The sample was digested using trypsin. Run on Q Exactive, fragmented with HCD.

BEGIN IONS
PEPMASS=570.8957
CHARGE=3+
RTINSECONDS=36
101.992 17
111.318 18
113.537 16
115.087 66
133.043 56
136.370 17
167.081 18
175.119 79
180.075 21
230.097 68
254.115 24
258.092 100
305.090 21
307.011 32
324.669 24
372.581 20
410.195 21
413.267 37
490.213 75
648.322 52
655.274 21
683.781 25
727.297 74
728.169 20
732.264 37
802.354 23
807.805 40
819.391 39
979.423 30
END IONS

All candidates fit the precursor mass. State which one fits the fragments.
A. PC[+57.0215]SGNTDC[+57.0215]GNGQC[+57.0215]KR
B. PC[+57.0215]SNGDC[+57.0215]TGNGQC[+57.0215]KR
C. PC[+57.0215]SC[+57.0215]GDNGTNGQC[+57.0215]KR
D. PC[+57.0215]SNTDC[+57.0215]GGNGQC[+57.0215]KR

It's A: PC[+57.0215]SGNTDC[+57.0215]GNGQC[+57.0215]KR.

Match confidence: 0.99
Peak annotations: 175.119 y(1), 648.322 y(5), 324.669 y(5)++, 819.391 y(7), 410.195 y(7)++, 979.423 y(8), 490.213 y(8)++, 655.274 y(11)++, 683.781 y(12)++, 727.297 y(13)++, 258.092 b(2), 732.264 b(7), 802.354 y(7)-NH3, 230.097 a(2), 305.090 C[+57.0215]SG internal, 133.043 C(cam) immonium